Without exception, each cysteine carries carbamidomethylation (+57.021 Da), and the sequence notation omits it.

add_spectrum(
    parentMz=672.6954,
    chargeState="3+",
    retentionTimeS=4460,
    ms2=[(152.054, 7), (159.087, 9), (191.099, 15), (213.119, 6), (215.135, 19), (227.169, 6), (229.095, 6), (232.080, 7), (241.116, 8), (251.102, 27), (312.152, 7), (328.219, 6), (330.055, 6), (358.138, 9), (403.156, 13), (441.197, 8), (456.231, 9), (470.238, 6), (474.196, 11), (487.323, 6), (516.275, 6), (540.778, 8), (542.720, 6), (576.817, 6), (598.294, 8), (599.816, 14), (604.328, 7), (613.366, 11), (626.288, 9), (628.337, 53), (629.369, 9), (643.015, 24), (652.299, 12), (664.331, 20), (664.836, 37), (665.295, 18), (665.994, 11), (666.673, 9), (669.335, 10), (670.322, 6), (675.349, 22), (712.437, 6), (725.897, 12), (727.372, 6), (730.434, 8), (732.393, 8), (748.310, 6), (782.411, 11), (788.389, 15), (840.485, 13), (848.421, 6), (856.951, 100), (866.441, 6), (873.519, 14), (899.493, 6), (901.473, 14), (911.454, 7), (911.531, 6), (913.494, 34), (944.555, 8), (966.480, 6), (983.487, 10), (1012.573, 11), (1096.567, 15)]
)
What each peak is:
| m/z | ion |
|---|---|
| 191.099 | y2 +TA |
| 470.238 | b4 |
| 598.294 | b6 +AG |
| 669.335 | b7 +A |
| 782.411 | b8 +I |
| 911.454 | b9 +E |
| 456.231 | b9²⁺ |
| 576.817 | b11²⁺ +LK |
| 725.897 | b15²⁺ |
| 856.951 | b17²⁺ +FD |
| 913.494 | b18²⁺ +I |
| 652.299 | b7-NH3 |
Peptide: RPDTAGAIELKGIGAFDITA, probability 0.90
Modifications: none
Elemental formula: C89H146N24O29
Calculated monoisotopic mass: 2015.0688 Da
Precursor mass error: -2.2 ppm
Share of listed intensity explained: 28%
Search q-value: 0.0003
Organism: Pseudomonas phage
Measured neutral mass: 2015.064 Da
Order taken from the database: R1-T4, A5-G6, L10-K11, G12-A15, F16-D17, T19-A20

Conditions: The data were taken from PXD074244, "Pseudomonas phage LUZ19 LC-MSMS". Sample from Pseudomonas phage LUZ19. Cleaved with trypsin. Acquisition instrument: impact II.